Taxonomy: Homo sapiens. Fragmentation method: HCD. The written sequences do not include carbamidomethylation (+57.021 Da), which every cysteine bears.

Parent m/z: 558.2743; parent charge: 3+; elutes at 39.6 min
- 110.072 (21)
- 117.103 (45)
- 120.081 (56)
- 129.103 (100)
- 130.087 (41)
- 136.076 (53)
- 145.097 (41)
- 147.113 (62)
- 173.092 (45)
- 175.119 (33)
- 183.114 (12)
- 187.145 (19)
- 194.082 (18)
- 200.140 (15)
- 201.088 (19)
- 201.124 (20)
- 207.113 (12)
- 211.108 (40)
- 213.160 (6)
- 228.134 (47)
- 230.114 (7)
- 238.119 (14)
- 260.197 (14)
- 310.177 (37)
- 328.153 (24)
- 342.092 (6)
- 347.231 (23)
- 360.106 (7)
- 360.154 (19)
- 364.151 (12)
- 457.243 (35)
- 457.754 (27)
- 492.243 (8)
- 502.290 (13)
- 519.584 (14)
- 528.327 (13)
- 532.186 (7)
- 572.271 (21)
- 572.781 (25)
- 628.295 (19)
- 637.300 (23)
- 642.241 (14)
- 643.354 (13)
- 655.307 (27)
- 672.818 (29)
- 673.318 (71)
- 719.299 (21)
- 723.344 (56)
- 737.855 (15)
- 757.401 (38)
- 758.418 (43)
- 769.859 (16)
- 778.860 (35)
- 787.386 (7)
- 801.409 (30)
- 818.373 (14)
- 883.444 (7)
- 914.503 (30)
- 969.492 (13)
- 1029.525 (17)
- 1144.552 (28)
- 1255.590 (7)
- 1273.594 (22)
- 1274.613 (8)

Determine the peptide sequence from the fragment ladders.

A precursor at m/z 558.2743 with charge 3+ means a neutral mass of 1671.801 Da.

y-ion series, C-terminus onward, starting at 19.018 (water plus a proton):
y1 147.113: +128.095 = K
y2 310.177: +163.064 = Y
y3 457.243: +147.066 = F
y4 572.271: +115.028 = D
y5 673.318: +101.047 = T
y6 801.409: +128.091 = K
y7 914.503: +113.094 = L/I
y8 1029.525: +115.022 = D
y9 1144.552: +115.027 = D
y10 1273.594: +129.042 = E
The gap from the last y ion to the whole peptide (MH+) is 399.21, which corresponds to unidentified residues

The steps fix [399.21]EDDLKTDFYK, where a mass stands for residues that they leave open. I and L are not distinguished.

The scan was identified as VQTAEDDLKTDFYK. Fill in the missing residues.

399.21 = VQTA (calculated 399.212)
Whole peptide: calculated 1671.799 Da, measured 1671.801.

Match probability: 0.99
Assigned peaks: 147.113 (y1), 310.177 (y2), 457.243 (y3), 572.271 (y4), 673.318 (y5), 801.409 (y6), 914.503 (y7), 457.754 (y7^2+), 1029.525 (y8), 1144.552 (y9), 572.781 (y9^2+), 1273.594 (y10), 637.300 (y10^2+), 672.818 (y11^2+), 723.344 (y12^2+), 228.134 (b2), 129.103 (y1-H2O), 130.087 (y1-NH3), 655.307 (y5-H2O), 1255.590 (y10-H2O), 628.295 (y10-H2O^2+), 778.860 (y13-NH3^2+), 211.108 (b2-NH3), 492.243 (b9-NH3^2+), 200.140 (a2), 145.097 (int(TA-CO)), 173.092 (int(TA)), 201.088 (int(AE)), 230.114 (int(QT)), 342.092 (int(EDD-H2O)), 360.106 (int(EDD)), 364.151 (int(TDF)), 120.081 (imm(F)), 136.076 (imm(Y))